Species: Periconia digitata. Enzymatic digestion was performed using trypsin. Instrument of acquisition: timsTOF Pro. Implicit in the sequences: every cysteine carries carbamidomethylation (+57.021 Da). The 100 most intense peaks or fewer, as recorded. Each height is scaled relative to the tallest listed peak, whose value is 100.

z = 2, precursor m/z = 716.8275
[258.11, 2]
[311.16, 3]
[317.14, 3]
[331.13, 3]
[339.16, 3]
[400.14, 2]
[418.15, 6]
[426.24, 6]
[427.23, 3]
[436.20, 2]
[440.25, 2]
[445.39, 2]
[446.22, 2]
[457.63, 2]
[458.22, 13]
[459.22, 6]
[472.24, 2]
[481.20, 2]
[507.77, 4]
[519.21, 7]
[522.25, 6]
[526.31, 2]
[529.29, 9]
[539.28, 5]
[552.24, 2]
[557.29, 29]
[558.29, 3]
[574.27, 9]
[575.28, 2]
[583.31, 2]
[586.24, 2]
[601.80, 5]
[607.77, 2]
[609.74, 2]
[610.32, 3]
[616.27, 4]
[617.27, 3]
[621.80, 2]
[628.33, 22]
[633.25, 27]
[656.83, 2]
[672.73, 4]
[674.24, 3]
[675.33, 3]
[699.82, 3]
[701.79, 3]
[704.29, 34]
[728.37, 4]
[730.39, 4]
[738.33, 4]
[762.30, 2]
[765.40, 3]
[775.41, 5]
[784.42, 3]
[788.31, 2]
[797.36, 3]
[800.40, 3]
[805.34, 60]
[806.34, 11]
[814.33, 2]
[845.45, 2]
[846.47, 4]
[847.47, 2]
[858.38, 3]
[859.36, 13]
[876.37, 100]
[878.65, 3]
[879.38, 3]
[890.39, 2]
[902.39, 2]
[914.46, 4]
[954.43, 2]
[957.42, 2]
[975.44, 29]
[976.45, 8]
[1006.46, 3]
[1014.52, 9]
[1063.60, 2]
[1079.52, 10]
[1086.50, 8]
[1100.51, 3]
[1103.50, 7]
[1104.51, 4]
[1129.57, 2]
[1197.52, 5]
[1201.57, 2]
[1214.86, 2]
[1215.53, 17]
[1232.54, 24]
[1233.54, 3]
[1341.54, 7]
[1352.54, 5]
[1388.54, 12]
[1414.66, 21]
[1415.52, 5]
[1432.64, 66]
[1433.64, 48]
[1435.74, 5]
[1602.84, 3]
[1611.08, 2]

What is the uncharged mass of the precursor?
Take the m/z, subtract 1.00728, multiply what remains by 2, and you get 1431.640 Da.

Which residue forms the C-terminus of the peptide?
R = arginine.

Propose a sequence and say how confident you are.
- SIEQVATANGDGDR [99%]

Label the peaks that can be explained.
m/z 258.11: int EQ
m/z 458.22: b4+
m/z 459.22: b4+ isotope
m/z 519.21: y5+
m/z 539.28: b5-H2O+
m/z 557.29: b5+
m/z 558.29: b5+ isotope
m/z 607.77: y12-H2O++
m/z 610.32: b6-H2O+
m/z 628.33: b6+
m/z 633.25: y6+
m/z 704.29: y7+
m/z 788.31: y8-NH3+
m/z 800.40: b8+
m/z 805.34: y8+
m/z 806.34: y8+ isotope
m/z 876.37: y9+
m/z 914.46: b9+
m/z 954.43: b10-NH3+
m/z 975.44: y10+
m/z 976.45: y10+ isotope
m/z 1086.50: b11+
m/z 1103.50: y11+
m/z 1104.51: y11+ isotope
m/z 1215.53: y12-NH3+
m/z 1232.54: y12+
m/z 1233.54: y12+ isotope

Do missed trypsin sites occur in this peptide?
No.